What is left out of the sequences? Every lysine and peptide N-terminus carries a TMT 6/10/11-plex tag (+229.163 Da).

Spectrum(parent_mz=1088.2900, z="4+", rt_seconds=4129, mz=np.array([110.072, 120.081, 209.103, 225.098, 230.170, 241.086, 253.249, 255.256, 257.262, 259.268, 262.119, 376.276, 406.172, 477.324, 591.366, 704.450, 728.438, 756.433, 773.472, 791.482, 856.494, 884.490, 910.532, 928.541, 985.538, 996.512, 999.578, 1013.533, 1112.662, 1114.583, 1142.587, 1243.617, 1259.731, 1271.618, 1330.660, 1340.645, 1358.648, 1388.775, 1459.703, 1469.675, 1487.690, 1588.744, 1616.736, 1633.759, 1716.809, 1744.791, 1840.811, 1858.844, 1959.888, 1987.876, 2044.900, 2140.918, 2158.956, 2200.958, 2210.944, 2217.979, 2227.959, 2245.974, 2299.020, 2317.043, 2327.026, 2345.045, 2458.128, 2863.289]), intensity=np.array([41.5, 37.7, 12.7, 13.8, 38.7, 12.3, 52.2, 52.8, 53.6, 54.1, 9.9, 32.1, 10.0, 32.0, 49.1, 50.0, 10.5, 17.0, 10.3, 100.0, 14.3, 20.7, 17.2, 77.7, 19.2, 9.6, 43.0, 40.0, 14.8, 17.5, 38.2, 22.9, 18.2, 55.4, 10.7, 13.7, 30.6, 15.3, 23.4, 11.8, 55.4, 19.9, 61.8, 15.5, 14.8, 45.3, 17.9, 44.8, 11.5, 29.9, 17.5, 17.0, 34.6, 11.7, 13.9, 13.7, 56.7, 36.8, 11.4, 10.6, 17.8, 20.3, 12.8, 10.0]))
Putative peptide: RGGQQQEEESEEQNEGNSVLSGFNVEFLAHSLNTK
Certainty: high
Not ruled out: -
PTMs: only the fixed ones
Calculated monoisotopic mass: 4349.1202 Da
Precursor error: +2.5 ppm
Share of listed intensity explained: 82%
Bonds covered: 26 of 34
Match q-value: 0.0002
Peak annotations:
| m/z | ion |
|---|---|
| 110.072 | immonium H |
| 120.081 | immonium F |
| 209.103 | AH internal |
| 225.098 | HS internal |
| 230.170 | intact tag |
| 262.119 | FN internal |
| 376.276 | y1 |
| 406.172 | SGFN internal |
| 477.324 | y2 |
| 591.366 | y3 |
| 704.450 | y4 |
| 728.438 | a5 |
| 756.433 | b5 |
| 773.472 | y5-H2O |
| 791.482 | y5 |
| 856.494 | a6 |
| 884.490 | b6 |
| 910.532 | y6-H2O |
| 928.541 | y6 |
| 985.538 | a7 |
| 996.512 | b7-NH3 |
| 999.578 | y7 |
| 1013.533 | b7 |
| 1112.662 | y8 |
| 1243.617 | a9 |
| 1259.731 | y9 |
| 1271.618 | b9 |
| 1330.660 | a10 |
| 1340.645 | b10-H2O |
| 1358.648 | b10 |
| 1388.775 | y10 |
| 1459.703 | a11 |
| 1469.675 | b11-H2O |
| 1487.690 | b11 |
| 1588.744 | a12 |
| 1616.736 | b12 |
| 1716.809 | a13 |
| 1744.791 | b13 |
| 1840.811 | b14-H2O |
| 1858.844 | b14 |
| 1959.888 | a15 |
| 1987.876 | b15 |
| 2044.900 | b16 |
| 2140.918 | b17-H2O |
| 2158.956 | b17 |
| 2217.979 | a18 |
| 2227.959 | b18-H2O |
| 2245.974 | b18 |
| 2317.043 | a19 |
| 2327.026 | b19-H2O |
| 2345.045 | b19 |
| 2458.128 | b20 |
| 2863.289 | b24 |

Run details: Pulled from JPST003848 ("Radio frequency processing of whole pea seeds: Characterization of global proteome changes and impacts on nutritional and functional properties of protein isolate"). Organism(s): Lathyrus oleraceus subsp. oleraceus. The sample: material: seed protein isolate. Peptides were generated by digestion with trypsin. Spectra from Q Exactive.